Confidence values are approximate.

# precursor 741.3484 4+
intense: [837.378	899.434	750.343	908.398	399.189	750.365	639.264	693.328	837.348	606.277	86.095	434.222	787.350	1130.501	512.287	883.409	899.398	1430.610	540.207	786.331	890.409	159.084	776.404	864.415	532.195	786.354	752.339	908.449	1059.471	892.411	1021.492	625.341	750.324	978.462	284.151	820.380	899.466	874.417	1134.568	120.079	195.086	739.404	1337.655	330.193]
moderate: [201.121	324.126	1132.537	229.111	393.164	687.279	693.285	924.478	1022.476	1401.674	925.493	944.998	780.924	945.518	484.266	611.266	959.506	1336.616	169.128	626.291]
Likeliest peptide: GHESEVFIC(cam)AWNPVSDLLASGSGDSTAR
Conf.: 99%
Modifications: carbamidomethylation on C9 | Formula: C126H192N36O45S | Calculated monoisotopic mass: 2961.3563 Da | Mass error: +2.8 ppm | Intensity explained: 47% | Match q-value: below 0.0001 | Stretches of unproven order: G1-H2, S4-E5, W11-N12, P13-V14, S15-D16, G23-R28
Interpreted peaks: 837.378 y9+ | 899.434 b8+ | 750.343 y8+ | 908.398 y10+ | 399.189 internal PVSD | 639.264 b6+ | 693.328 y7+ | 606.277 y6+ | 86.095 L/I immonium | 1130.501 b10+ | 1430.610 b12+ | 540.207 b5+ | 786.331 b7+ | 890.409 y10-H2O+ | 532.195 internal C(cam)AWN | 1059.471 b9+ | 1021.492 y11+ | 1134.568 y12+ | 120.079 F immonium | 195.086 b2+ | 324.126 b3+ | 1336.616 y14+

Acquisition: The biological material was derived from Homo sapiens. Tryptic peptides from 4 µg cell lysate, injected onto 2 m monolithic silica C18 capillary column (100 µm i.d.), 8 h gradient at 500 nL/min, TripleTOF 5600. Conditions of this sample: material: induced pluripotent stem cells; strain: 32R1-P32. Digestion protease: trypsin. Acquired on TripleTOF 5600.